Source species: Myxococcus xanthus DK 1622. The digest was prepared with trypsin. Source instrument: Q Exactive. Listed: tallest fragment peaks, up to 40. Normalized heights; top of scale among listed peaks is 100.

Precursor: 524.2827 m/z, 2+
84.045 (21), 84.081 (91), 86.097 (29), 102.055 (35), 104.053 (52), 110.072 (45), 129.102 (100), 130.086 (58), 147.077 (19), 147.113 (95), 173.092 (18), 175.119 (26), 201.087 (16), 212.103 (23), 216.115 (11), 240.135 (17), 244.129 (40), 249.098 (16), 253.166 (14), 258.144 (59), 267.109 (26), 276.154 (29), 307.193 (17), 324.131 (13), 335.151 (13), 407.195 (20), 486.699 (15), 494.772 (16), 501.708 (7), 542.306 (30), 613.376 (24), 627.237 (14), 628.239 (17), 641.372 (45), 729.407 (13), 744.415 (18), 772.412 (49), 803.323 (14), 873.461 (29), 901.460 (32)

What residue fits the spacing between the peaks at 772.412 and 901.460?
Gap 129.048: glutamate (E), residue mass 129.043.

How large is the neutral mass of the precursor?
Taking the proton mass 1.00728 off the m/z and then multiplying by 2 gives 1046.551 Da.

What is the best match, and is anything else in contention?
LRGNTVMEK [very strong, 99%]

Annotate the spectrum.
147.113 is y1 | 276.154 is y2 | 407.195 is y3 | 542.306 is b5 | 641.372 is b6 | 772.412 is b7 | 901.460 is b8 | 129.102 is y1-H2O | 130.086 is y1-NH3 | 258.144 is y2-H2O | 253.166 is b2-NH3 | 613.376 is a6 | 744.415 is a7 | 873.461 is a8 | 84.045 is imm E-H2O | 84.081 is imm K-NH3 | 86.097 is imm L/I | 102.055 is imm E | 104.053 is imm M

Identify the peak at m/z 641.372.
Ion b6 is the peak at m/z 641.372: the first 6 residues (LRGNTV), charge 1+.

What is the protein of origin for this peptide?
FAD-binding FR-type domain-containing protein (MXAN_5336, Q1D1I7), residues 1232 to 1240.

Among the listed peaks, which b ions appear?
b5, b6, b7 and b8.